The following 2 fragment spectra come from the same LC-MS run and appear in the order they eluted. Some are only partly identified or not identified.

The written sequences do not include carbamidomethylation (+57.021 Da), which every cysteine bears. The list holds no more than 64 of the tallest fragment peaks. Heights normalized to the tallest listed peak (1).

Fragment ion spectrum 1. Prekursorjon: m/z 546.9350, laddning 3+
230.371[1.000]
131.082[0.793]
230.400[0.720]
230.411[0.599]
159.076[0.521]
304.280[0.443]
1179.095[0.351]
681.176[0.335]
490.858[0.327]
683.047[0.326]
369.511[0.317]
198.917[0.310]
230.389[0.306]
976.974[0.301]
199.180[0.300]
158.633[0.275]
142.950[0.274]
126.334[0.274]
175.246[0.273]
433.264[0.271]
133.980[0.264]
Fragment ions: nothing assigned
Top hit: unidentified

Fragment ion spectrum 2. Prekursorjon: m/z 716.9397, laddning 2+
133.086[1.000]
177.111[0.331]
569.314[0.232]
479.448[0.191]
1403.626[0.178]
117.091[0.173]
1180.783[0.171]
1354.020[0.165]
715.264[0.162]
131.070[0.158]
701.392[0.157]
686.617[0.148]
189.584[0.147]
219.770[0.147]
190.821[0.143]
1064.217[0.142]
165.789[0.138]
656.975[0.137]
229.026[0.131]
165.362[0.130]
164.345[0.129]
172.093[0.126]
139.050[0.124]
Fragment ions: nothing assigned
Top hit: none found

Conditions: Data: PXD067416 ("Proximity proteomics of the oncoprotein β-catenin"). The biological source of the sample is Homo sapiens. The sample: strain: HEK293T; material: cells, streptavidin pull-down of biotinylated proteins; treatment: biotin; dose: 500 µM biotin; time: 0.5 h biotin labelling; medium: DMEM with 10% fetal bovine serum. Proteins were cut into peptides with trypsin. Instrument: LTQ Orbitrap Velos, HCD.